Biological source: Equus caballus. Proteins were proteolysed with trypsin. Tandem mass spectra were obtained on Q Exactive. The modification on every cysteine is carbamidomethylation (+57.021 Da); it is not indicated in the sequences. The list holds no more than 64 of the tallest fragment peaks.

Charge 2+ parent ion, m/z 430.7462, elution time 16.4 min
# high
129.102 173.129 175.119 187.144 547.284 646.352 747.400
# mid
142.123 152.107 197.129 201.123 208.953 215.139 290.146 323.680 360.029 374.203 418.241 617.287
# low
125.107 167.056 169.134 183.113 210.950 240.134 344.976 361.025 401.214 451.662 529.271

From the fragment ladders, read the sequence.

Given a precursor m/z of 430.7462 and a charge of 2+, the neutral mass equals 859.478 Da.

y series read C-terminus first; origin at water plus a proton (19.018):
y1 175.119: +156.101 = R
y2 290.146: +115.027 = D
y3 418.241: +128.095 = K
y5 646.352: +228.111 = a gap consistent with D + L/I, or E + V, or M + P
y6 747.400: +101.048 = T
Whole peptide (MH+) minus the last y ion: 113.09 = L/I

That gives LT[gap 228.111]KDR; these steps do not settle the rest. L = Leu or Ile.

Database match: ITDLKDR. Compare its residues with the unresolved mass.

- DL: calculated 228.111, observed 228.111
The whole peptide comes to 859.476 Da, against 859.478 measured.

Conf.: 0.98
Fragment ions: 175.119 -> y1, 290.146 -> y2, 418.241 -> y3, 646.352 -> y5, 323.680 -> y5²⁺, 747.400 -> y6, 374.203 -> y6²⁺, 215.139 -> b2, 401.214 -> y3-NH3, 197.129 -> b2-H2O, 187.144 -> a2